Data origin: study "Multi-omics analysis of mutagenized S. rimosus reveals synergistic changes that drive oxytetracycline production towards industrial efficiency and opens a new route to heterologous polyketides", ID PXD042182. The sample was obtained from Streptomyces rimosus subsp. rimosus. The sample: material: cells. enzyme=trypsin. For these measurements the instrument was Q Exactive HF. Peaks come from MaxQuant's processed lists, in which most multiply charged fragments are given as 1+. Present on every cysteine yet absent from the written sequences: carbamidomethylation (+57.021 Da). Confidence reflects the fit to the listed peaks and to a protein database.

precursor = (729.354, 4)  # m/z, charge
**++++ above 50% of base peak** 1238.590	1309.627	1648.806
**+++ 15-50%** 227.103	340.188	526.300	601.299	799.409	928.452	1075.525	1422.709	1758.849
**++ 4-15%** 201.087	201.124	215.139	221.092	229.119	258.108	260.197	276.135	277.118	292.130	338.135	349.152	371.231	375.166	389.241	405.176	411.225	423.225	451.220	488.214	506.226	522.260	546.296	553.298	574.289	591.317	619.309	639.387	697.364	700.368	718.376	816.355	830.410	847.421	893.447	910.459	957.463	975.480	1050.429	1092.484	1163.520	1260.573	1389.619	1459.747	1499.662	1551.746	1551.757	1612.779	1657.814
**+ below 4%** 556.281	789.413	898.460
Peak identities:
260.197 → y2
389.241 → y3
526.300 → y4
639.387 → y5
799.409 → y6
928.452 → y7
1075.525 → y8
1238.590 → y9
1309.627 → y10
1422.709 → y11
1551.746 → y12
1648.806 → y13
276.135 → b3
405.176 → b4
506.226 → b5
619.309 → b6
718.376 → b7
847.421 → b8
975.480 → b10
371.231 → y3-H2O
1758.849 → y14-H2O
488.214 → b5-H2O
601.299 → b6-H2O
700.368 → b7-H2O
957.463 → b10-H2O
591.317 → a6
201.087 → int. EA
201.124 → int. VE-CO
215.139 → int. TL
221.092 → int. GY
227.103 → int. PE
229.119 → int. VE
258.108 → int. EAG
277.118 → int. FE
292.130 → int. YQ
340.188 → int. PEI
349.152 → int. GYQ
411.225 → int. PEIA
574.289 → int. PEIAY
Match: AGFETLVEAGYQPEIAYFECLHELK, probability 99%
Calculated monoisotopic mass: 2913.3895 Da | Intensity explained: 83% | Cleavages seen: 19 of 24 | Order taken from the database: A1-F3, A9-G10, Y11-Q12, L24-K25